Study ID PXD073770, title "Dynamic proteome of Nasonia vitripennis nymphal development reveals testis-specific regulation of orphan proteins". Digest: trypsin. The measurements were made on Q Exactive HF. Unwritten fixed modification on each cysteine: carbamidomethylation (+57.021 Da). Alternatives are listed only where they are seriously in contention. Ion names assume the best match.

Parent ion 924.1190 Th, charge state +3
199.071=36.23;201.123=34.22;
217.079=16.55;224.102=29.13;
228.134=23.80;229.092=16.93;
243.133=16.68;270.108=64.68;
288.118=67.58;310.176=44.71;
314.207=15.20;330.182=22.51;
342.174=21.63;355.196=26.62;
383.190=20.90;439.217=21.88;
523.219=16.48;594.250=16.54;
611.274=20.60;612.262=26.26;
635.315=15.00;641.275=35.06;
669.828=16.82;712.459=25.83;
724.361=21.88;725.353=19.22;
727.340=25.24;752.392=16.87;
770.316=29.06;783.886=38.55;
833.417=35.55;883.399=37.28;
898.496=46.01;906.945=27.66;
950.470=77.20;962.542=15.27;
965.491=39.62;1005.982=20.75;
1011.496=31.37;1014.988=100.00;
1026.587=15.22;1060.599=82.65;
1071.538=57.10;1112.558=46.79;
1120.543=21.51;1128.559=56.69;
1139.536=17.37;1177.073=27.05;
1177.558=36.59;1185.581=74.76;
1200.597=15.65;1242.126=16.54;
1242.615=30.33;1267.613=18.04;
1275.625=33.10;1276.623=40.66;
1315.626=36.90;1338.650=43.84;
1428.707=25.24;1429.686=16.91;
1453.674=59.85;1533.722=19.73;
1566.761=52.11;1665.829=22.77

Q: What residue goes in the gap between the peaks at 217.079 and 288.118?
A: They sit 71.039 apart, and that matches alanine (A) (residue mass 71.037).

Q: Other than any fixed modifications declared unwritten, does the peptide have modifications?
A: No modification to report.

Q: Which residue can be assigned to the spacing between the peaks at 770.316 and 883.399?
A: The gap comes to 113.083. The residue that fits is leucine or isoleucine (L/I), residue mass 113.084.

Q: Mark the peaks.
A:
* 310.176 = y2
* 439.217 = y3
* 641.275 = y5
* 770.316 = y6
* 883.399 = y7
* 1011.496 = y8
* 1267.613 = y10
* 1338.650 = y11
* 669.828 = y11^2+
* 1453.674 = y12
* 727.340 = y12^2+
* 1566.761 = y13
* 783.886 = y13^2+
* 1665.829 = y14
* 833.417 = y14^2+
* 906.945 = y15^2+
* 950.470 = y16^2+
* 1014.988 = y17^2+
* 1071.538 = y18^2+
* 1128.559 = y19^2+
* 1185.581 = y20^2+
* 1242.126 = y21^2+
* 217.079 = b2
* 288.118 = b3
* 1005.982 = y17-H2O^2+
* 199.071 = b2-H2O
* 270.108 = b3-H2O
* 383.190 = b4-H2O
* 611.274 = b6-H2O
* 612.262 = b6-NH3
* 724.361 = b7-H2O
* 228.134 = int. LN
* 229.092 = int. NN
* 243.133 = int. LE
* 342.174 = int. LNN

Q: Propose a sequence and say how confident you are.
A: ESALNNLESFVIDAQQKLESDEYK
How sure: 99%
Probably mixed in: SLIEQYFGGVFDTELK (2+), giving b2 201.123, b3 314.207, y9 965.491, y10 1112.558, y11 1275.625